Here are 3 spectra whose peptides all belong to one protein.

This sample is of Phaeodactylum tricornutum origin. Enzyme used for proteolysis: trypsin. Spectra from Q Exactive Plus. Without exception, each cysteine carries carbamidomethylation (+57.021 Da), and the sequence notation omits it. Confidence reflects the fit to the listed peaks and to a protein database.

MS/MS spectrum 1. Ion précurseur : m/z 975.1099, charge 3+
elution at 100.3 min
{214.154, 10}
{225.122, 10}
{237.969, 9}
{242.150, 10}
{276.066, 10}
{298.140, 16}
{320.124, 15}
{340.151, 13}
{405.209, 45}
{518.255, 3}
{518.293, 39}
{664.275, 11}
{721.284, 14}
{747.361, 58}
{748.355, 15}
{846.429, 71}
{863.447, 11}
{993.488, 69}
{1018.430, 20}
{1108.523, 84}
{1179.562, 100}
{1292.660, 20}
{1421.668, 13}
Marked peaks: y3 405.209, y4 518.293, y6 747.361, y7 846.429, y8 993.488, y9 1108.523, y10 1179.562, y11 1292.660, y12 1421.668, b2 242.150, b5 664.275, b6 721.284, b9 1018.430, b2-17 225.122, b3-17 340.151, a2 214.154, DC internal 276.066, PAE internal 298.140
What it could be:
- QIDCFGPAEFSYSELADFVNDITER (0.99)

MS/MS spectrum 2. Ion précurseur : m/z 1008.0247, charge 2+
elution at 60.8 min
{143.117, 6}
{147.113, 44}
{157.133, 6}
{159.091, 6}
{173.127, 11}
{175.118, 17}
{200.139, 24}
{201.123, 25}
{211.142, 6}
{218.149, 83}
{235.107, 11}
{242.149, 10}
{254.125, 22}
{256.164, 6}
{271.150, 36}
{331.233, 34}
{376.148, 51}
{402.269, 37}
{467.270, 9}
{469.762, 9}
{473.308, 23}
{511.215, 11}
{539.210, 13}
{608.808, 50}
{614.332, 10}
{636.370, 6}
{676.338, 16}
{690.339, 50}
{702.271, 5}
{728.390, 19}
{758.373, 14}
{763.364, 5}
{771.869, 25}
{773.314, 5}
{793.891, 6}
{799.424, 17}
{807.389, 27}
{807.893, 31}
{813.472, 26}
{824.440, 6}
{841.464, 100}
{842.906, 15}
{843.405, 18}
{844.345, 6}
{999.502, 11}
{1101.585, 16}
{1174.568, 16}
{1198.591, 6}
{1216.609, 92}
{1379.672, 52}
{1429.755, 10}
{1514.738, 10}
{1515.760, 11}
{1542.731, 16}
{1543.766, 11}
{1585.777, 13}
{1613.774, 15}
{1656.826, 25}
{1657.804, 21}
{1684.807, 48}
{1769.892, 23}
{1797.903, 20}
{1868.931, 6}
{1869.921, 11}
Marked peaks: y1 147.113, y2 218.149, y3 331.233, y4 402.269, y5 473.308, y6 636.370, y7 799.424, y10 1174.568, b2 271.150, b4 467.270, b5 614.332, b6 728.390, b7 841.464, b8^2 469.762, b9 1101.585, b10 1216.609, b10^2 608.808, b11 1379.672, b11^2 690.339, b12 1542.731, b12^2 771.869, b13 1613.774, b13^2 807.389, b14 1684.807, b14^2 842.906, b15 1797.903, b16 1868.931, y2-18 200.139, y2-17 201.123, b2-17 254.125, b10-18 1198.591, b12-17^2 763.364, a7 813.472, a12 1514.738, a13 1585.777, a15 1769.892, precursor-17^2 999.502, LP internal 211.142, YA internal 235.107, AAI internal 256.164, PYD internal 376.148, PYDY internal 539.210, PYDYY internal 702.271, PYDYYA internal 773.314, b13^2 iso1 807.893, b14^2 iso1 843.405, b16 iso1 1869.921
What it could be:
- NRPVFNLPYDYYAAIAK (0.99)

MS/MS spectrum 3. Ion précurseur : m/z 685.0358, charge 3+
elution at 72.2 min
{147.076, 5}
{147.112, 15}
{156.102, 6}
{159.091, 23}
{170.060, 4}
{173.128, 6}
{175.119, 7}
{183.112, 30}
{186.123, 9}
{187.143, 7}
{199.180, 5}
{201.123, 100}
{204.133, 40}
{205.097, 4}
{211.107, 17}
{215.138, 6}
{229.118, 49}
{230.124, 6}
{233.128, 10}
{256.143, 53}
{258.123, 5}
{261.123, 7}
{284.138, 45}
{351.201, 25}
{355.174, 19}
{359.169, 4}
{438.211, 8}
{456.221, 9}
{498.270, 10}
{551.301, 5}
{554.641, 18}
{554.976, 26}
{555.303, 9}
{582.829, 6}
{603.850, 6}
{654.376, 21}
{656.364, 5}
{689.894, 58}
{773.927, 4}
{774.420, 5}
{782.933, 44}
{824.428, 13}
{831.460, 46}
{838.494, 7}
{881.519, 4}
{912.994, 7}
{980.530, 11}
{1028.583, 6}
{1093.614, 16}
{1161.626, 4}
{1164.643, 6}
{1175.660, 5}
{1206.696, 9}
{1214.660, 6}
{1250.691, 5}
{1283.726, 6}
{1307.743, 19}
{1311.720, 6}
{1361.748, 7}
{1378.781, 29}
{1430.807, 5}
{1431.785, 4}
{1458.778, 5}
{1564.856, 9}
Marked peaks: y1 147.112, y2 204.133, y3 351.201, y4 498.270, y7 824.428, y8 980.530, y9 1093.614, y10 1206.696, y10^2 603.850, y11 1307.743, y11^2 654.376, y12 1378.781, y12^2 689.894, y13 1564.856, y13^2 782.933, y14^2 831.460, y14^3 554.641, y15^2 912.994, b2 229.118, y2-18 186.123, y12-17 1361.748, y13-18^2 773.927, y13-17^2 774.420, b2-18 211.107, a2 201.123, TI-28 internal 187.143, FG internal 205.097, TI internal 215.138, YP-28 internal 233.128, PW-28 internal 256.143, WA internal 258.123, YP internal 261.123, PW internal 284.138, PWA internal 355.174, WAT internal 359.169, PWAT internal 456.221, Imm-W 159.091, y14^3 iso1 554.976
What it could be:
- EVYPWATIIRPTQFFGK (0.99)

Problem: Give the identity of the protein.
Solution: NAD-dependent epimerase/dehydratase domain-containing protein (PHATRDRAFT_17671, B7FQ48).

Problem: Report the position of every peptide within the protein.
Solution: EVYPWATIIRPTQFFGK (208-224), QIDCFGPAEFSYSELADFVNDITER (278-302), NRPVFNLPYDYYAAIAK (303-319).

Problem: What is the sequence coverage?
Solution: 59 of 397 residues (15%).